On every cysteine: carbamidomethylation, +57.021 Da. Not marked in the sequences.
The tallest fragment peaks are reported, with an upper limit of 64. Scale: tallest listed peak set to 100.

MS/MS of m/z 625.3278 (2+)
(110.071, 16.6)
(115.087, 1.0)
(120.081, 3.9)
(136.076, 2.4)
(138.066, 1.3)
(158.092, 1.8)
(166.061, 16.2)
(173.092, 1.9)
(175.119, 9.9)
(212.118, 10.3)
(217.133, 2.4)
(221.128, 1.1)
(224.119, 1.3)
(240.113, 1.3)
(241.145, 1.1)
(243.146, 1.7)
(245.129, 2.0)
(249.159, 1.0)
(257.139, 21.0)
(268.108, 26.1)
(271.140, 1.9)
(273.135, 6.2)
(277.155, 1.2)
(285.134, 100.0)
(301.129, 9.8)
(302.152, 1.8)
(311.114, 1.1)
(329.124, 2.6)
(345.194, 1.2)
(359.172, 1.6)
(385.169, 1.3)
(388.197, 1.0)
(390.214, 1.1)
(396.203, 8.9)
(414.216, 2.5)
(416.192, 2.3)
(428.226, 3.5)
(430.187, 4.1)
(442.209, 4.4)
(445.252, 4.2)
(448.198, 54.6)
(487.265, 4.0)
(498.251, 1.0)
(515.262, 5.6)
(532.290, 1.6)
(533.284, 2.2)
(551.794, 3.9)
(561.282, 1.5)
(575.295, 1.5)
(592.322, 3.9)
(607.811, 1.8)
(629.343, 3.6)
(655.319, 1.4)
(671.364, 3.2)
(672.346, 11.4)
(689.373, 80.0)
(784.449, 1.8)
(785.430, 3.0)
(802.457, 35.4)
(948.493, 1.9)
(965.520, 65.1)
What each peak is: 285.134 b2, 689.373 y7, 965.520 y9, 448.198 b3, 802.457 y8, 257.139 a2, 110.071 imm. H, 672.346 y7-17, 175.119 y1, 301.129 internal HY, 273.135 internal HY-28, 515.262 internal PFGGGV, 445.252 y5, 430.187 b3-18, 120.081 imm. F, 592.322 y6, 551.794 y10^2, 428.226 y5-17, 785.430 y8-17, 414.216 internal HYL, 217.133 internal PF-28, 136.076 imm. Y, 416.192 internal PFGGG, 533.284 a4, 245.129 internal PF, 271.140 internal GGGV, 948.493 y9-17, 158.092 y1-17, 302.152 internal PFG, 359.172 internal PFGG, 561.282 b4, 575.295 y6-17, 277.155 internal YL, 345.194 y7^2, 249.159 internal YL-28
Proposed peptide: FHYLPFGGGVR [very strong]
Modified residues: none; Elemental formula: C61H84N16O13; Precursor mass error: +0.5 ppm; Backbone bonds with an ion: 7 of 10

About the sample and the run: The sample: run type: standard. The spectra were recorded with HCD fragmentation. Source: synthetic peptides.